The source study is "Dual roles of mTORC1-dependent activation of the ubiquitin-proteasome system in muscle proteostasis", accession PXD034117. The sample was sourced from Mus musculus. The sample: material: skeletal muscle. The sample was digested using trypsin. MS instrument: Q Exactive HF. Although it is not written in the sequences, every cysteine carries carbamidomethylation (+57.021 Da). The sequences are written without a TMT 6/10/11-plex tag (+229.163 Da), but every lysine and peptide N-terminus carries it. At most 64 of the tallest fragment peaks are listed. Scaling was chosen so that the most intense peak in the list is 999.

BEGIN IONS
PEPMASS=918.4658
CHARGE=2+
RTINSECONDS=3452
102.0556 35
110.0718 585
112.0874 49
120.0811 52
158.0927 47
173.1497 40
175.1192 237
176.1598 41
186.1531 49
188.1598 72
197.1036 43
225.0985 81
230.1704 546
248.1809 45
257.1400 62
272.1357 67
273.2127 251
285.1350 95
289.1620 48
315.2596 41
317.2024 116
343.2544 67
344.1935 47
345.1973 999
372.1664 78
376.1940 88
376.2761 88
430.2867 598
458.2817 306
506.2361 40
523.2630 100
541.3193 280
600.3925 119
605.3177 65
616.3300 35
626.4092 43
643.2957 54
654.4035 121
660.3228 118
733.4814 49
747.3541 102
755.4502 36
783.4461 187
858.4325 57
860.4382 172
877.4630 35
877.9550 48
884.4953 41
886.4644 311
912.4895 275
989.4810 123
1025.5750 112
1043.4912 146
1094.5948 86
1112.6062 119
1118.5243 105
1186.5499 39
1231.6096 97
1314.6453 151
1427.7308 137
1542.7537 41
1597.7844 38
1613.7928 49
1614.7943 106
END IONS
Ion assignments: 175.1192 y1 +R; 289.1620 y2 +N; 376.1940 y3 +S; 523.2630 y4 +F; 660.3228 y5 +H; 747.3541 y6 +S; 860.4382 y7 +L; 989.4810 y8 +E; 1118.5243 y9 +E; 1231.6096 y10 +I; 345.1973 b1 +D; 458.2817 b2 +I; 605.3177 b3 +M[+15.9949]; 158.0927 y1-NH3; 272.1357 y2-NH3; 506.2361 y4-NH3; 643.2957 y5-NH3; 1314.6453 y11-CH4SO; 1427.7308 y12-CH4SO; 541.3193 b3-CH4SO; 654.4035 b4-CH4SO; 783.4461 b5-CH4SO; 912.4895 b6-CH4SO; 1025.5750 b7-CH4SO; 1112.6062 b8-CH4SO; 317.2024 a1; 430.2867 a2; 886.4644 precursor-CH4SO(2+); 197.1036 int(SH-CO); 225.0985 int(SH); 257.1400 int(HF-CO); 285.1350 int(HF); 372.1664 int(SHF); 102.0556 immonium E; 110.0718 immonium H; 112.0874 immonium R-NH3; 120.0811 immonium F; 230.1704 whole tag
Potential peptides:
- DIM[+15.9949]IEELSHFSNR	secure, 99%
Molecular formula: C76[13C]4H127N20[15N]O26S | Monoisotopic mass: 1834.9086 Da | Precursor error: +4.6 ppm | Intensity explained: 80% | Residues whose order the peaks leave open: none